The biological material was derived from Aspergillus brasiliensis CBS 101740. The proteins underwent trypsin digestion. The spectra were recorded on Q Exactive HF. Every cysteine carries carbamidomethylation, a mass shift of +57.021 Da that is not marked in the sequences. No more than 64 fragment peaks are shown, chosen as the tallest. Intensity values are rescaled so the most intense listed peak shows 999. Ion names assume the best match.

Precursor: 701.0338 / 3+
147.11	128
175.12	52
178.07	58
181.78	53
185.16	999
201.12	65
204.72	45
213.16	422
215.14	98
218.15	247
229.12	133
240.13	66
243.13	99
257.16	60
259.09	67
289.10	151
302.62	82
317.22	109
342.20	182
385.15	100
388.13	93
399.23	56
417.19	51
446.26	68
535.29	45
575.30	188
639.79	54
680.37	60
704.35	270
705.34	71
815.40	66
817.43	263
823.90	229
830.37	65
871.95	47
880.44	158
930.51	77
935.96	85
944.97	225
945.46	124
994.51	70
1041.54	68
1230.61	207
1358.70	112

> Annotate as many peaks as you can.
147.11: y1 +K; 218.15: y2 +A; 317.22: y3 +V; 446.26: y4 +E; 575.30: y5 +E; 704.35: y6 +E; 817.43: y7 +L; 930.51: y8 +L; 1230.61: y11 +GDQ; 1358.70: y12 +K; 823.90: y14++ +CQ; 880.44: y15++ +L; 944.97: y16++ +E; 994.51: y17++ +V; 213.16: b2 +IV; 342.20: b3 +E; 201.12: y2-NH3; 1041.54: y9-NH3; 815.40: y14-NH3++; 935.96: y16-H2O++; 185.16: a2; 215.14: int EL-CO; 229.12: int VE; 243.13: int EL; 257.16: int QK; 259.09: int EE; 289.10: int CQ; 388.13: int EEE; 417.19: int CQK

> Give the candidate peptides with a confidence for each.
IVELCQKGDQLLEEEVAK
Posterior probability: 99%

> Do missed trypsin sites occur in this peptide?
1 skipped, after K7.

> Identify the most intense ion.
The ion at m/z 185.16 is a2, corresponding to the first 2 residues (IV), charge 1+, minus CO.

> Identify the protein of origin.
Peptidase M24 domain-containing protein (ASPBRDRAFT_210969, A0A1L9U6A5), residues 46 to 63.

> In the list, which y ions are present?
y1, y2, y3, y4, y5, y6, y7, y8, y11, y12, y14, y15, y16 and y17.